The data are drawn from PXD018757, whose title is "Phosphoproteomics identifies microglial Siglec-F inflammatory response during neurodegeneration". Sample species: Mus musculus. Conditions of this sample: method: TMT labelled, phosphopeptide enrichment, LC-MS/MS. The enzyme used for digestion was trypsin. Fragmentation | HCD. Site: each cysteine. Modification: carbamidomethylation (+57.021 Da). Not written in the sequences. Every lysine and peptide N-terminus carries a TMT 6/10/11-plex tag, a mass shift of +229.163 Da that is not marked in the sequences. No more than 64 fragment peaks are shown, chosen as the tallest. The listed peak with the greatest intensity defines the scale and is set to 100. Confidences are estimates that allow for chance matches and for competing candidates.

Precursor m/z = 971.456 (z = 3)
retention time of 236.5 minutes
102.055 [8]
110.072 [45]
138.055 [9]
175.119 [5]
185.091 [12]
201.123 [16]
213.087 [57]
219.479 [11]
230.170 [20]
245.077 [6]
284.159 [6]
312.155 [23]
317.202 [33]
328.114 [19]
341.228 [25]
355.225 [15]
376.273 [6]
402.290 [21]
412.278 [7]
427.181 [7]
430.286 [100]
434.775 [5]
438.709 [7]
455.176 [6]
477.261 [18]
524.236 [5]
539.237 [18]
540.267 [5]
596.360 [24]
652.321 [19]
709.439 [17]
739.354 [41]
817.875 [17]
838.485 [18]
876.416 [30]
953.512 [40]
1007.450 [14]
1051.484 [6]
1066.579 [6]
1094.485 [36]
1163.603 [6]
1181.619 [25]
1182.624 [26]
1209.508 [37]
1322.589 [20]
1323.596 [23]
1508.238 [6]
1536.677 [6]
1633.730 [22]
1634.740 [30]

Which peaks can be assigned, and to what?
y1 +R (175.119), y4 +GCF (539.237), y5 +L (652.321), y6 +S (739.354), y7 +H (876.416), y7++ (438.709), y8 +M (1007.450), y9 +S (1094.485), y10 +D (1209.508), y11 +L (1322.589), y13 +DV (1536.677), y14 +P (1633.730), b1 +S (317.202), b2 +L (430.286), b7 (1051.484), b2-H2O (412.278), b4-H3PO4 (596.360), b5-H3PO4 (709.439), b6-H3PO4 (838.485), b7-H3PO4 (953.512), b8-H3PO4 (1066.579), b9-H3PO4 (1181.619), a2 (402.290), int(DP-CO) (185.091), int(SL) (201.123), int(DP) (213.087), int(ED) (245.077), int(PDV) (312.155), int(DPD) (328.114), int(DPDV) (427.181), int(PDVLD) (540.267), Imm-E (102.055), Imm-H (110.072), tag ion (230.170), b9-H3PO4 M+1 (1182.624), y11 M+1 (1323.596), y14 M+1 (1634.740)

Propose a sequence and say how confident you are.
SLPS(ph)LEDIDPDVLDSMHSLGCFR
Confidence: 0.99
Alternative assignments: -

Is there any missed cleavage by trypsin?
Zero.